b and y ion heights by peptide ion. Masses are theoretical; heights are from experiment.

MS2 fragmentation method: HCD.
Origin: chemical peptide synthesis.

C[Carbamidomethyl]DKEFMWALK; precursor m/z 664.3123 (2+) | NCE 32
147.113 | 1.000 (y1+)
260.197 | 0.670 (y2+)
276.065 | 0.290 (b2+)
331.234 | 0.350 (y3+)
404.160 | 0.120 (b3+)
406.159 | 0.270 (b6++)
517.313 | 0.220 (y4+)
526.784 | 0.110 (y8++)
533.202 | 0.320 (b4+)
584.297 | 0.100 (y9++)
648.354 | 0.150 (y5+)
680.271 | 0.080 (b5+)
795.422 | 0.430 (y6+)
811.311 | 0.280 (b6+)
924.465 | 0.600 (y7+)
1068.428 | 0.330 (b8+)

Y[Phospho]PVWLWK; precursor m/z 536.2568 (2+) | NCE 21
147.113 | 0.240 (y1+)
333.192 | 0.300 (y2+)
341.090 | 0.350 (b2+)
366.216 | 0.130 (y5++)
414.742 | 0.400 (y6++)
440.158 | 0.330 (b3+)
446.276 | 0.360 (y3+)
626.237 | 0.200 (b4+)
632.355 | 1.000 (y4+)
731.424 | 0.460 (y5+)
739.321 | 0.170 (b5+)
828.477 | 0.190 (y6+)
925.401 | 0.190 (b6+)

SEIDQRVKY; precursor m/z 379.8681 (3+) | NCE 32
182.081 | 0.410 (y1+)
217.082 | 0.430 (b2+)
310.176 | 0.160 (y2+)
347.206 | 0.280 (y5++)
404.719 | 0.210 (y6++)
409.245 | 0.030 (y3+)
461.261 | 0.160 (y7++)
525.783 | 0.020 (y8++)
565.346 | 0.130 (y4+)
693.404 | 0.740 (y5+)
808.431 | 1.000 (y6+)

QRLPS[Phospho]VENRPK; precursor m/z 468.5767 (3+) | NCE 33
147.113 | 0.160 (y1+)
199.629 | 0.020 (b3++)
244.166 | 0.210 (y2+)
257.658 | 0.210 (y4++)
285.167 | 0.170 (b2+)
322.180 | 0.100 (y5++)
371.714 | 0.050 (y6++)
398.251 | 0.320 (b3+)
400.267 | 0.140 (y3+)
514.310 | 0.800 (y4+)
643.352 | 1.000 (y5+)
742.421 | 0.090 (y6+)

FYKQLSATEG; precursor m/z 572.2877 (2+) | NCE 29
205.082 | 0.729 (y2+)
306.130 | 0.784 (y3+)
311.139 | 0.432 (b2+)
377.167 | 0.108 (y4+)
384.208 | 0.189 (b6++)
419.727 | 0.081 (b7++)
439.234 | 0.189 (b3+)
464.199 | 0.135 (y5+)
470.250 | 0.324 (b8++)
534.772 | 0.081 (b9++)
567.293 | 0.487 (b4+)
577.283 | 0.054 (y6+)
680.377 | 0.567 (b5+)
705.341 | 0.135 (y7+)
767.409 | 0.351 (b6+)
833.436 | 1.000 (y8+)
838.446 | 0.567 (b7+)
939.493 | 0.514 (b8+)

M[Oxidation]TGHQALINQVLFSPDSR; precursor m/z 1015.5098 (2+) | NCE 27
175.119 | 0.258 (y1+)
262.151 | 0.791 (y2+)
443.171 | 0.452 (b4+)
474.231 | 0.726 (y4+)
561.263 | 1.000 (y5+)
571.229 | 0.452 (b5+)
642.266 | 0.355 (b6+)
708.331 | 0.581 (y6+)
755.350 | 0.548 (b7+)
821.415 | 0.677 (y7+)
862.958 | 0.436 (y15++)
868.435 | 0.564 (b8+)
891.468 | 0.436 (y16++)
920.484 | 0.306 (y8+)
941.992 | 0.145 (y17++)
1048.542 | 0.290 (y9+)
1110.536 | 0.242 (b10+)
1162.585 | 0.936 (y10+)
1209.604 | 0.355 (b11+)
1275.669 | 0.677 (y11+)
1322.688 | 0.339 (b12+)
1388.753 | 0.516 (y12+)
1459.790 | 0.645 (y13+)
1469.757 | 0.371 (b13+)
1556.789 | 0.210 (b14+)
1587.849 | 0.581 (y14+)
1768.869 | 0.258 (b16+)

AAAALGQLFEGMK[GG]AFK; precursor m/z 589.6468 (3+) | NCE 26
143.081 | 0.470 (b2+)
147.113 | 0.060 (y1+)
214.119 | 0.340 (b3+)
285.156 | 0.240 (b4+)
294.181 | 0.070 (y2+)
365.218 | 0.080 (y3+)
398.240 | 0.120 (b5+)
455.261 | 0.010 (b6+)
462.734 | 0.020 (y7++)
536.268 | 0.050 (y8++)
583.320 | 0.050 (b7+)
592.810 | 0.070 (y9++)
607.356 | 0.080 (y4+)
656.840 | 0.070 (y10++)
685.350 | 0.730 (y11++)
696.404 | 0.060 (b8+)
738.397 | 0.040 (y5+)
741.892 | 0.770 (y12++)
777.411 | 0.610 (y13++)
795.418 | 0.280 (y6+)
812.929 | 1.000 (y14++)
843.472 | 0.020 (b9+)
848.448 | 0.130 (y15++)
924.461 | 0.290 (y7+)
1071.529 | 0.320 (y8+)
1184.613 | 0.150 (y9+)
1312.672 | 0.010 (y10+)
1369.693 | 0.030 (y11+)

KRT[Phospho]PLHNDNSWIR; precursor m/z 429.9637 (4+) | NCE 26
175.119 | 0.220 (y1+)
233.612 | 0.170 (b3++)
237.645 | 0.050 (y3++)
281.161 | 0.060 (y4++)
288.203 | 1.000 (y2+)
348.166 | 0.140 (b8+++)
386.180 | 0.070 (b9+++)
407.210 | 0.120 (b6++)
417.879 | 0.030 (y10+++)
464.232 | 0.040 (b7++)
466.217 | 0.050 (b3+)
474.282 | 0.580 (y3+)
521.247 | 0.120 (y8++)
521.745 | 0.210 (b8++)
561.314 | 0.260 (y4+)
578.767 | 0.220 (b9++)
622.283 | 0.090 (b10++)
626.315 | 0.100 (y10++)
675.357 | 0.140 (y5+)
676.354 | 0.070 (b5+)
904.427 | 0.040 (y7+)

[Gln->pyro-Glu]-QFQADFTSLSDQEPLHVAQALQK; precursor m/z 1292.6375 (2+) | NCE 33
147.113 | 0.050 (y1+)
259.108 | 0.100 (b2+)
275.171 | 0.130 (y2+)
387.166 | 1.000 (b3+)
388.255 | 0.110 (y3+)
458.203 | 0.380 (b4+)
459.293 | 0.150 (y4+)
573.230 | 0.880 (b5+)
587.351 | 0.080 (y5+)
658.388 | 0.280 (y6+)
681.380 | 0.020 (y12++)
720.299 | 0.250 (b6+)
738.894 | 0.010 (y13++)
757.457 | 0.140 (y7+)
782.410 | 0.030 (y14++)
821.346 | 0.150 (b7+)
838.952 | 0.020 (y15++)
882.468 | 0.030 (y16++)
894.516 | 0.170 (y8+)
932.992 | 0.030 (y17++)
1006.526 | 0.050 (y18++)
1064.039 | 0.020 (y19++)
1099.558 | 0.010 (y20++)
1104.652 | 0.330 (y10+)
1233.695 | 0.060 (y11+)
1361.754 | 0.060 (y12+)
1476.781 | 0.070 (y13+)
1480.623 | 0.010 (b13+)
1563.812 | 0.190 (y14+)
1676.897 | 0.050 (y15+)
1763.929 | 0.070 (y16+)
1827.818 | 0.010 (b16+)
1864.976 | 0.050 (y17+)
1997.924 | 0.010 (b18+)